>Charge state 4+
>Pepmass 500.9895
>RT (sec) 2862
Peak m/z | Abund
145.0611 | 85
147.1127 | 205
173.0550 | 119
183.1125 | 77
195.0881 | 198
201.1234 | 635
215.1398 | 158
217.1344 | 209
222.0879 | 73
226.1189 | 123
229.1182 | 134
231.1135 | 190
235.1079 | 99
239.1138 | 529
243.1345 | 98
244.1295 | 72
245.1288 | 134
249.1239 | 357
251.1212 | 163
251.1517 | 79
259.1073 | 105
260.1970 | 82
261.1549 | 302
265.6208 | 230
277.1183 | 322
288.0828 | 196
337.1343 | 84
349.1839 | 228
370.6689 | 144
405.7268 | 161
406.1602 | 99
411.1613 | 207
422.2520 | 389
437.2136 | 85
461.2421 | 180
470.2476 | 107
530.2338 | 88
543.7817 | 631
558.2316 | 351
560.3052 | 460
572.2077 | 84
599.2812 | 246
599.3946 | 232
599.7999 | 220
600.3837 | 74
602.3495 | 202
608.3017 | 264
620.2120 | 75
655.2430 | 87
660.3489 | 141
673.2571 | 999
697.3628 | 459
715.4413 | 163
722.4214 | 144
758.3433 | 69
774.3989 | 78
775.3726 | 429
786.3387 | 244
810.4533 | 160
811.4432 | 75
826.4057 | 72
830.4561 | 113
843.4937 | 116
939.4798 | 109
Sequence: THGDFDLEFEIHGLENK
Estimated probability: 99%
Modified residues: none
Monoisotopic mass: 1999.9276 Da
Precursor error: +0.7 ppm
Share of listed intensity explained: 65%
Bonds covered: 12 of 16
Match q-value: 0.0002
Protein: Apolipophorin (PSYICH_LOCUS3168, A0A9P0CET2)
Location: 1299-1315
Measured neutral mass: 1999.929 Da
Peaks accounted for: int. GD-CO at 145.0611, y1 at 147.1127, int. GD at 173.0550, int. HG at 195.0881, int. DL-CO at 201.1234, int. LE-CO at 215.1398, int. DL at 229.1182, b2 at 239.1138, int. LE at 243.1345, y2-NH3 at 244.1295, int. EF-CO at 249.1239, int. IH at 251.1517, int. EF-H2O at 259.1073, y2 at 261.1549, int. EF at 277.1183, b6^2+ at 337.1343, y6^2+ at 349.1839, y7^2+ at 405.7268, int. EFE at 406.1602, b4 at 411.1613, int. EIHG at 437.2136, y8-H2O^2+ at 461.2421, y8^2+ at 470.2476, a5 at 530.2338, y9^2+ at 543.7817, b5 at 558.2316, y5 at 560.3052, y10^2+ at 608.3017, b6-H2O at 655.2430, b6 at 673.2571, y6 at 697.3628, a7 at 758.3433, b7 at 786.3387, y7 at 810.4533, y8 at 939.4798

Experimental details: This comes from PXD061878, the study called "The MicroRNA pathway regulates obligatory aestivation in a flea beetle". Derived from Psylliodes chrysocephalus. Recorded for this sample: material: whole body, adult females (pool of 4). The sample was digested using trypsin. Fragmentation was carried out by HCD, with Q Exactive as the instrument.